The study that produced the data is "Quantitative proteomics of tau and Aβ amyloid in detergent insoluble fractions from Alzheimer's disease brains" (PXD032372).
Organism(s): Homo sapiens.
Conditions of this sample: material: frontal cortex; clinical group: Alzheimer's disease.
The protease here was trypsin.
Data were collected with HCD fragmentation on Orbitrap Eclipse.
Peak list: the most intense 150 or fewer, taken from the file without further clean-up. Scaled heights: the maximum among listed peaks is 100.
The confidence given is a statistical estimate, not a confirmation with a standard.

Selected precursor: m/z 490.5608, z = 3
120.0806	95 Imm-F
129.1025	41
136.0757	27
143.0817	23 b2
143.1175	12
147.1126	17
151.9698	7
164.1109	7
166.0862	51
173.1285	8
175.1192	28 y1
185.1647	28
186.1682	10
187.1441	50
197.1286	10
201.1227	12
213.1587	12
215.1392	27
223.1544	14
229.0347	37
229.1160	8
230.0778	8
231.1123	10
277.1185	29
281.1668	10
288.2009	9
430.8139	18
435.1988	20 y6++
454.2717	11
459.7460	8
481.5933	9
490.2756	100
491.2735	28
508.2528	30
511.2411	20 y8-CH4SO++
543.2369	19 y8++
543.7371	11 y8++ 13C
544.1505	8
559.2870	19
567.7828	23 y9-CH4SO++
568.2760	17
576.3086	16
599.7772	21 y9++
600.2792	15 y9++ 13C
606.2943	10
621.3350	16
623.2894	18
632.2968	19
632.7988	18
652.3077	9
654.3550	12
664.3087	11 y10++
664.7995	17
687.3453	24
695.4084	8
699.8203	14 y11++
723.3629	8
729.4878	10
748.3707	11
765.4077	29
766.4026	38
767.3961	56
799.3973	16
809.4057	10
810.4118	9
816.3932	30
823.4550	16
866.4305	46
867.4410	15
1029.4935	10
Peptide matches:
#1 AAELTDEDFM[Oxidation]RR [99%]
Modifications: oxidation on M10; Formula: C60H96N18O23S; Error: -0.7 ppm; Matched intensity: 21%; Backbone bonds with an ion: 6 of 11; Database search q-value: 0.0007; Source protein: Protein bassoon (BSN, Q9UPA5); Precursor neutral mass: 1468.661 Da; Order not shown by the fragments: T5-D6, E7-R11